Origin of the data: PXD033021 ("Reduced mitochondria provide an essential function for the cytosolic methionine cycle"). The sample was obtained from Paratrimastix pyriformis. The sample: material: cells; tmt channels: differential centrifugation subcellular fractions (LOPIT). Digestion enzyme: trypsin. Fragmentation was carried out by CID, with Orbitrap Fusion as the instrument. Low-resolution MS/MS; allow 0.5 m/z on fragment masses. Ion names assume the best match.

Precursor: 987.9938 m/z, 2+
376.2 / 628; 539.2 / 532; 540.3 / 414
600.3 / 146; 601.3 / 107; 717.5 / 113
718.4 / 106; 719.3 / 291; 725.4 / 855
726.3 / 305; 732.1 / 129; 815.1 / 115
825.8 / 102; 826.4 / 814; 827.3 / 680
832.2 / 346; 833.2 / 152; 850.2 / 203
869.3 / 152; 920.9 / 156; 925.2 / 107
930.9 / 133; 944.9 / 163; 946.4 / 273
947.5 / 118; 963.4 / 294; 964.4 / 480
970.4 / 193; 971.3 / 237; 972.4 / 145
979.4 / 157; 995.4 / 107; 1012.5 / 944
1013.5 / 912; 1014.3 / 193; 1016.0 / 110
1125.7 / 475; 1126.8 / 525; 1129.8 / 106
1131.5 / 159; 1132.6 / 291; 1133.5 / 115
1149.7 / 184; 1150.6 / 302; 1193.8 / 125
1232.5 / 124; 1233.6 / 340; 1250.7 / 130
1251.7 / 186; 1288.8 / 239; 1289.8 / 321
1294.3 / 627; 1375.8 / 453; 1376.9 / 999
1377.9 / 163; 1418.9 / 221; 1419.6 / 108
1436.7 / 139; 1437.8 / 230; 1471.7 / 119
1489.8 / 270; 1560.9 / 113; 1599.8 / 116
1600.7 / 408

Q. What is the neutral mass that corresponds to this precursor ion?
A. 1973.973 Da, calculated as (m/z − 1.00728) × 2.

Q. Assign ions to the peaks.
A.
376.2 y1 +K[+229.1629]
539.2 y2 +Y
725.4 y3 +W
826.4 y4 +T
1012.5 y5 +W
1125.7 y6 +L
1288.8 y7 +Y
1375.8 y8 +S
930.9 y13^2
600.3 b6
850.2 b8 +SY
963.4 b9 +L
1436.7 b12 +WTW
995.4 y5-17
1471.7 y9-17
946.4 b9-17
1131.5 b10-18
1232.5 b11-18
726.3 y3 isotope
947.5 b9-17 isotope

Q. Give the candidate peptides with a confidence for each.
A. NDDAALSYLWTWYK[+229.1629] (99%)

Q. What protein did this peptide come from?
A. WKF domain-containing protein (PAPYR_8947, A0ABQ8U9K5), residues 19 to 32.